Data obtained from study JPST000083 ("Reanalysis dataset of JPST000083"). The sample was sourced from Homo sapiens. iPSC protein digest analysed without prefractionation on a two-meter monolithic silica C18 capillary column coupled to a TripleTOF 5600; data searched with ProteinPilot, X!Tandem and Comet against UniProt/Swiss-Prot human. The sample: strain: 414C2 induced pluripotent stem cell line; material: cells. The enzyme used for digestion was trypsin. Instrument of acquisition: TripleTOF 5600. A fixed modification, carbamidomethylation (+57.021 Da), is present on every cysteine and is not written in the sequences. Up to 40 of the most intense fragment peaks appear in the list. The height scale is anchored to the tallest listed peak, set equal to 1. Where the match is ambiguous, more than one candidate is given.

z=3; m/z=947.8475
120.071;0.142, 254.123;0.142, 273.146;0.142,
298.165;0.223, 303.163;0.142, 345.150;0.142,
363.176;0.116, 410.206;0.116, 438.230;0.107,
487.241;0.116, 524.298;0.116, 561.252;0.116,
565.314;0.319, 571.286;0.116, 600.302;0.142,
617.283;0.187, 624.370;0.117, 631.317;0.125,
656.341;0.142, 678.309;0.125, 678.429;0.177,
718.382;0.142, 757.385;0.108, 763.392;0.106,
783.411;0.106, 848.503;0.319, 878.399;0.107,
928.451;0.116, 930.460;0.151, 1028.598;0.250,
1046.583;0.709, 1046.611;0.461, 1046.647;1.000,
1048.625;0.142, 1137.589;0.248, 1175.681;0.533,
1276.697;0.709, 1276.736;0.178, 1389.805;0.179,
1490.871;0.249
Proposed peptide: FSQTGIQDFLTLTLTEPTGLLYVGAR
ID confidence: 60%
Precursor neutral mass: 2840.521 Da
Assigned peaks: 1276.697 [y12], 1046.611 [y10], 565.314 [y5], 848.503 [y8], 1028.598 [y10-H2O], 617.283 [b6-NH3], 345.150 [b3-H2O]